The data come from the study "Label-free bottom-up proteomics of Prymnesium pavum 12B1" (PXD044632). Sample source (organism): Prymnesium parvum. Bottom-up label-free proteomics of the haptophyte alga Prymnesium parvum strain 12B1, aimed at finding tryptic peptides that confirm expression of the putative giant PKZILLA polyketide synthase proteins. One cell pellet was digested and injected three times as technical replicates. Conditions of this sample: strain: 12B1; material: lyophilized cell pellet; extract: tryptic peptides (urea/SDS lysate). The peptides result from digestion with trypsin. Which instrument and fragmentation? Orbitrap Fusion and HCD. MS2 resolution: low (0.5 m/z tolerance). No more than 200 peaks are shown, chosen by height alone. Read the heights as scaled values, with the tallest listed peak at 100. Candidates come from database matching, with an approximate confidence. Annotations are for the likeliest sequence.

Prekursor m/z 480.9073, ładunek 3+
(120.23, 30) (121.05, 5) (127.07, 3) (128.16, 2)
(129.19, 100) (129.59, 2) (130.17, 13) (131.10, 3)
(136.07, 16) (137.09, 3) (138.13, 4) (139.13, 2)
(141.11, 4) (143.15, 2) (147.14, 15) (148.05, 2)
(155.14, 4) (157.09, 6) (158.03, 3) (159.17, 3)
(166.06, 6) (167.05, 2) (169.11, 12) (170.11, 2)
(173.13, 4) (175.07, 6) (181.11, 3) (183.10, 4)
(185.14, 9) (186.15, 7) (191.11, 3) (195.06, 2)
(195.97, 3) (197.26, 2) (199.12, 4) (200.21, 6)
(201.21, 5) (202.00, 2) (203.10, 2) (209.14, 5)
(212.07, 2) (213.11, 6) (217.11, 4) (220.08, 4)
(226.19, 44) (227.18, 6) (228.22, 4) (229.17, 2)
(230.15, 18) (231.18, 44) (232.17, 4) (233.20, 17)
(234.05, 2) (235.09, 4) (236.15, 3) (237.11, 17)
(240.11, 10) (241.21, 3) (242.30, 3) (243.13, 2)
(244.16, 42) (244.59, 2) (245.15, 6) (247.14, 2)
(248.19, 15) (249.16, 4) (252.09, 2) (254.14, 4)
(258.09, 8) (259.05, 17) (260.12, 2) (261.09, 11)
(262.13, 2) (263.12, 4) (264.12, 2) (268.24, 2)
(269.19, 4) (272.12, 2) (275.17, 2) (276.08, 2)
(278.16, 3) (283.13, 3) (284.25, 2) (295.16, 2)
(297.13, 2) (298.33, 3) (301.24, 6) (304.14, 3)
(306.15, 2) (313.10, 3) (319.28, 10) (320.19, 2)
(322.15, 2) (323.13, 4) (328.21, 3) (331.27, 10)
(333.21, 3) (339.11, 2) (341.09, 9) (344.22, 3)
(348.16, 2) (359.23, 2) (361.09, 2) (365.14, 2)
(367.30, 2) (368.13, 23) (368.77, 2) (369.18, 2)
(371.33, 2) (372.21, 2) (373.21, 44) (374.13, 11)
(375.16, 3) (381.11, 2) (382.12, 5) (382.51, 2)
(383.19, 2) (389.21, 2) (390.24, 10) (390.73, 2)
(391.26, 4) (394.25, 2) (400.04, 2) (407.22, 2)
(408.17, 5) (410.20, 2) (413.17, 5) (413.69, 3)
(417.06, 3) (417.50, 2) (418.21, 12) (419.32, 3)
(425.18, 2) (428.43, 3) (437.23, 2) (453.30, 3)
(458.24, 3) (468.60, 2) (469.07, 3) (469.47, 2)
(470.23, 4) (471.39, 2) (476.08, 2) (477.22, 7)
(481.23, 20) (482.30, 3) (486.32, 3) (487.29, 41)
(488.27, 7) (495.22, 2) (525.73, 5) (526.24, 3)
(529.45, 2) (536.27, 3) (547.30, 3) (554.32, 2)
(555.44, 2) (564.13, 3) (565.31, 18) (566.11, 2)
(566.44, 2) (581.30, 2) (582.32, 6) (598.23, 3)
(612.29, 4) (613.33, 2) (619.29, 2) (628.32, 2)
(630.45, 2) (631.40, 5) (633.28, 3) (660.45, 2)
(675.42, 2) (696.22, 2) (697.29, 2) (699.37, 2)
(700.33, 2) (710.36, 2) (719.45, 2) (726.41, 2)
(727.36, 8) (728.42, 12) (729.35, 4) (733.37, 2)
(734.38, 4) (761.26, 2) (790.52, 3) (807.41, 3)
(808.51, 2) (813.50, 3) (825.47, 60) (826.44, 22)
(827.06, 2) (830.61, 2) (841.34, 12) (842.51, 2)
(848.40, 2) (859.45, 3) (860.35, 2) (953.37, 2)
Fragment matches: y1 at 147.14 | y2 at 244.16 | y3 at 331.27 | y4 at 418.21 | y5 at 565.31 | y6 at 728.42 | y7 at 825.47 | y1-H2O at 129.19 | y2-H2O at 226.19 | b2-H2O at 258.09 | b2-NH3 at 259.05 | b3-H2O at 373.21 | a2 at 248.19 | F immonium at 120.23 | Y immonium at 136.07 | y4 M+1 at 419.32 | y5 M+1 at 566.11 | y6 M+1 at 729.35 | y7 M+1 at 826.44
Sequences that fit:
* QFDPKPYFSSPK [0.99]
Formula: C69H97N15O19
Calculated mass: 1439.7085 Da
Precursor error: -5.9 ppm
Explained intensity: 38%
Protein match: 3-oxoacyl-[acyl-carrier-protein] synthase (AB1Y20_011575, A0AB34IGA7)
Location: 93-104
Taxon: Prymnesium parvum
Measured neutral mass: 1439.700 Da
Residues the ladder does not order: Q1-K5